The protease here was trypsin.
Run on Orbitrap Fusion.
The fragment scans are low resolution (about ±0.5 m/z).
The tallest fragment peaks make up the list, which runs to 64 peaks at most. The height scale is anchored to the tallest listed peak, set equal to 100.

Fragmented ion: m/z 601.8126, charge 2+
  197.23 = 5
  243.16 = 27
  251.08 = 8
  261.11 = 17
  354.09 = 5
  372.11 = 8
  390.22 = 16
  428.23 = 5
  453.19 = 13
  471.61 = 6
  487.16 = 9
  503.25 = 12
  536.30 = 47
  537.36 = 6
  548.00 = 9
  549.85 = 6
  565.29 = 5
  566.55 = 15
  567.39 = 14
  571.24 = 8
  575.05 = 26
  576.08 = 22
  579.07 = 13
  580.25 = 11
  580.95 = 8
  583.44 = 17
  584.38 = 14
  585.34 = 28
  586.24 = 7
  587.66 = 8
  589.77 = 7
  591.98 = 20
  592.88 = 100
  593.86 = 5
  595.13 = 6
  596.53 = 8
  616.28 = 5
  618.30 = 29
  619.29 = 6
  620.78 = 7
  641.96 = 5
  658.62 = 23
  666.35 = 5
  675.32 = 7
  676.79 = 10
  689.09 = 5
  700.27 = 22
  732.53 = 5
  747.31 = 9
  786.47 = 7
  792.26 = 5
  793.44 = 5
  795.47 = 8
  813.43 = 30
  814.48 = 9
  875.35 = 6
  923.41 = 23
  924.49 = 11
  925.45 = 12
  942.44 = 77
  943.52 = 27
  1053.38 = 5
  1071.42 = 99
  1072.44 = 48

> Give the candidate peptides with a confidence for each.
1. LLTQEDLEEL [confident, 99%]

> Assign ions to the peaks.
y2-H2O 243.16; y2 261.11; y3-H2O 372.11; y3 390.22; a4 428.23; y4 503.25; b5 585.34; b5 13C 586.24; precursor-H2O 2+ 592.88; y5 618.30; y5 13C 619.29; b6 700.27; y6 747.31; b7-H2O 795.47; b7 813.43; b7 13C 814.48; y7 875.35; b8-NH3 925.45; b8 942.44; b8 13C 943.52; b9 1071.42; b9 13C 1072.44

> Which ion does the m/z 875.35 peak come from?
m/z 875.35 represents y7, namely the last 7 residues (QEDLEEL), charge 1+.

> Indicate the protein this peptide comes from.
Acetolactate synthase (B2M23_11520, A0A6N3FA18), residues 134 to 143.

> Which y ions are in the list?
y2, y3, y4, y5, y6 and y7.